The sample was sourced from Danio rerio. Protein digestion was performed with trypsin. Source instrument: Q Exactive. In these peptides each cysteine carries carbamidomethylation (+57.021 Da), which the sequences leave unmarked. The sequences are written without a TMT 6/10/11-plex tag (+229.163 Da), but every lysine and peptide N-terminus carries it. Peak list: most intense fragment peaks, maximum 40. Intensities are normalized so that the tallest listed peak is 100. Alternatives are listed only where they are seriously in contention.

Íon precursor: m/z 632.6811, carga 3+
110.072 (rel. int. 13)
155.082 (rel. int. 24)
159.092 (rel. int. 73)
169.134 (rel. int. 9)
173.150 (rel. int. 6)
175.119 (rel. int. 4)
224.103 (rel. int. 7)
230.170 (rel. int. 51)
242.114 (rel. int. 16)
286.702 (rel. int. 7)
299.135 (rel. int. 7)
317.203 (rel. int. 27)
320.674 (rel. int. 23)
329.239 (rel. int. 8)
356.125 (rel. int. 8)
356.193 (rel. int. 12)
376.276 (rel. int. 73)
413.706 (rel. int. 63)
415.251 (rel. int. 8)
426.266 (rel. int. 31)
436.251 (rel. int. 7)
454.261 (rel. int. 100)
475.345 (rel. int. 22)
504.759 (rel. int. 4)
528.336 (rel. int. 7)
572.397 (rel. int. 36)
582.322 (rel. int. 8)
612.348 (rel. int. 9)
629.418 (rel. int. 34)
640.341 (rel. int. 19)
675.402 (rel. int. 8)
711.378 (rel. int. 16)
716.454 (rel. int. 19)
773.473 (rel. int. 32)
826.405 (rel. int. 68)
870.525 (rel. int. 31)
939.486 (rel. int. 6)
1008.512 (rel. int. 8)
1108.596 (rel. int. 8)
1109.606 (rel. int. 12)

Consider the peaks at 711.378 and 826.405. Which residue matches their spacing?
The difference is 115.027, which corresponds to aspartate (D), residue mass 115.027.

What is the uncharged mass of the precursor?
1895.021 Da, i.e. (m/z − 1.00728) × 3.

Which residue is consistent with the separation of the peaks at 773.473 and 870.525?
The step is 97.052; proline (P) has residue mass 97.053 and matches it.

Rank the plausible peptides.
SHWADLSPGSGPVK
Reliability: high, 99%
Other contenders: -

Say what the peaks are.
110.072 = imm H | 155.082 = int(PG) | 159.092 = imm W | 224.103 = int(SPG-H2O) | 230.170 = intact tag | 242.114 = int(SPG) | 286.702 = y3^2 | 299.135 = int(PGSG) | 317.203 = b1 | 320.674 = b3^2 | 356.193 = b4^2 | 376.276 = y1 | 413.706 = b5^2 | 426.266 = a2 | 436.251 = b2-H2O | 454.261 = b2 | 475.345 = y2 | 504.759 = b7-H2O^2 | 572.397 = y3 | 612.348 = a3 | 629.418 = y4 | 640.341 = b3 | 711.378 = b4 | 716.454 = y5 | 773.473 = y6 | 826.405 = b5 | 870.525 = y7 | 939.486 = b6 | 1008.512 = b7-H2O

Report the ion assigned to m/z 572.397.
m/z 572.397 is due to y3, that is, the last 3 residues (PVK), charge 1+.

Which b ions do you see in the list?
b1, b2, b3, b4, b5 and b6.

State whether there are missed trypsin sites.
It has none.

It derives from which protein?
Hemoglobin subunit alpha (hbaa1, Q90487), residues 45 to 58.